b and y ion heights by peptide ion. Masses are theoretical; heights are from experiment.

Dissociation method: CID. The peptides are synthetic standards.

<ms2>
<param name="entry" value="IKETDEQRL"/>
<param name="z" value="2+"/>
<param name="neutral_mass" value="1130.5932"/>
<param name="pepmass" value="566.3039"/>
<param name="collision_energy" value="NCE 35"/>
<MZ>242.19 288.20 371.23 416.26 472.28 500.76 509.76 545.30 587.30 660.33 716.35 761.38 844.40 890.42 1018.52</MZ>
<I>180 20 160 170 40 270 879 410 280 100 60 360 20 999 10</I>
<ann>"b2" "y2" "b3" "y3" "b4" "b8²⁺" "y8²⁺" "y4" "b5" "y5" "b6" "y6" "b7" "y7" "y8"</ann>
</ms2>

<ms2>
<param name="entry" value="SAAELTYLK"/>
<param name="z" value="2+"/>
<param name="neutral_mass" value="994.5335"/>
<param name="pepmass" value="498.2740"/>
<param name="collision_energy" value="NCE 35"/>
<MZ>147.11 159.08 230.11 260.20 359.16 383.72 419.24 423.26 454.76 472.24 524.31 573.29 637.39 736.35 766.43 837.47 849.44 908.51</MZ>
<I>30 130 100 40 200 20 220 180 110 170 310 90 390 30 320 999 120 20</I>
<ann>"y1" "b2" "b3" "y2" "b4" "y6²⁺" "y7²⁺" "y3" "y8²⁺" "b5" "y4" "b6" "y5" "b7" "y6" "y7" "b8" "y8"</ann>
</ms2>

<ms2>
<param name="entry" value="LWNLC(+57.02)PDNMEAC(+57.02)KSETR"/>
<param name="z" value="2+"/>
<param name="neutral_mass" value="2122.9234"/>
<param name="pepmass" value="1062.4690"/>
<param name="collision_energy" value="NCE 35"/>
<MZ>405.21 414.21 492.24 527.30 613.27 620.34 670.78 687.33 719.31 780.37 784.38 799.32 851.40 855.87 899.41 912.89 980.45 1005.93 1013.45 1111.49 1144.49 1225.53 1273.53 1340.56 1344.57 1437.61 1504.60 1597.64 1632.70 1710.72 1824.77 1848.77</MZ>
<I>10 90 60 80 10 30 130 100 60 110 10 130 120 110 50 270 90 60 20 50 20 310 20 20 10 999 10 200 20 30 20 40</I>
<ann>"y3" "b3" "y4" "b4" "y10²⁺" "y5" "y11²⁺" "b5" "y12²⁺" "y6" "b6" "y13²⁺" "y7" "y14²⁺" "b7" "y15²⁺" "y8" "y16²⁺" "b8" "y9" "b9" "y10" "b10" "y11" "b11" "y12" "b12" "y13" "b13" "y14" "y15" "b15"</ann>
</ms2>

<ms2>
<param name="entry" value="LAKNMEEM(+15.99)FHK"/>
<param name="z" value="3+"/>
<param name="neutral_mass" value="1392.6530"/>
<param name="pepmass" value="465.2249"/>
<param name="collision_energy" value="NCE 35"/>
<MZ>147.11 157.12 185.13 284.17 289.64 313.22 344.18 354.16 408.70 418.68 427.27 431.24 482.22 484.20 541.23 555.75 558.31 578.28 605.27 624.28 640.79 687.35 707.32 816.39 836.36 1081.44</MZ>
<I>20 100 90 20 50 60 50 140 40 20 80 60 20 20 150 10 30 60 999 170 999 80 110 20 30 10</I>
<ann>"y1" "b3²⁺" "b2" "y2" "y4²⁺" "b3" "b6²⁺" "y5²⁺" "b7²⁺" "y6²⁺" "b4" "y3" "b8²⁺" "y7²⁺" "y8²⁺" "b9²⁺" "b5" "y4" "y9²⁺" "b10²⁺" "y10²⁺" "b6" "y5" "b7" "y6" "y8"</ann>
</ms2>

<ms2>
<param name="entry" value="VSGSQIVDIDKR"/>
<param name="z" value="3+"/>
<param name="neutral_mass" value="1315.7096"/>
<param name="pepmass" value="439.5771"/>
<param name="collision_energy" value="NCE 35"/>
<MZ>152.11 187.11 303.21 493.79 537.30 565.81 609.33 646.35</MZ>
<I>10 80 40 10 20 999 959 10</I>
<ann>"y2²⁺" "b2" "y2" "y8²⁺" "y9²⁺" "y10²⁺" "y11²⁺" "y5"</ann>
</ms2>